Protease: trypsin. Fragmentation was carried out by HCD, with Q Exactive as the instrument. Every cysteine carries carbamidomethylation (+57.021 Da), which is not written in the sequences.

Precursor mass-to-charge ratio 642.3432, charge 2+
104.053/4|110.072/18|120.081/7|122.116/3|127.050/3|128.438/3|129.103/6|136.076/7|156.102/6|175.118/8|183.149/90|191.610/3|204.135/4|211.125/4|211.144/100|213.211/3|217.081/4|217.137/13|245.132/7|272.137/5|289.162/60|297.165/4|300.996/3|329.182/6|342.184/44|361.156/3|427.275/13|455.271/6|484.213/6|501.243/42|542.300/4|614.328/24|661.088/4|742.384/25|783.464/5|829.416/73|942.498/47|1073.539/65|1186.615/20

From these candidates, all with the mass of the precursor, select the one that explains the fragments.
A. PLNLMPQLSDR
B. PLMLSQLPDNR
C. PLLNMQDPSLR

B, PLMLSQLPDNR. In terms of matched b and y ions, the counts are 4 for A, 13 for B and 4 for C.

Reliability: firm, 99%
Annotation: 175.118 is y1, 289.162 is y2, 501.243 is y4, 614.328 is y5, 742.384 is y6, 829.416 is y7, 942.498 is y8, 1073.539 is y9, 1186.615 is y10, 211.144 is b2, 342.184 is b3, 455.271 is b4, 542.300 is b5, 272.137 is y2-NH3, 484.213 is y4-NH3, 183.149 is a2, 427.275 is a4, 217.137 is internal-LM-CO, 245.132 is internal-LM, 329.182 is internal-LSQ, 104.053 is M immonium